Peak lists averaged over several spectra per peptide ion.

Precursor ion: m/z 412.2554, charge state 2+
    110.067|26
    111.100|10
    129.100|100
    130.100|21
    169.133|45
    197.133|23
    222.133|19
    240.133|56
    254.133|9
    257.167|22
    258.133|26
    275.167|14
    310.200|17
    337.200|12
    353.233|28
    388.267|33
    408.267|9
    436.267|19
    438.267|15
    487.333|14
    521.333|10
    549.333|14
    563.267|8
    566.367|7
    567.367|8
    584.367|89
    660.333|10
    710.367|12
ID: Q[-17.0265]KPVLQK
Probability correct: 99%
Next best: none in contention
Formula: C38H66N10O10 | Bonds covered: 4 of 6 | Stretches of unproven order: Q1-K2, Q6-K7
Assigned peaks:
y2	275.167
y3	388.267
y4	487.333
y5	584.367
b2	240.133
b3	337.200
b4	436.267
b5	549.333
y1-H2O	129.100
y2-H2O	257.167
y5-NH3	567.367
b2-H2O	222.133
a4	408.267
int(PVLQ)	438.267

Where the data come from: Sample organism: Rattus norvegicus. Note that fragmentation was by CID.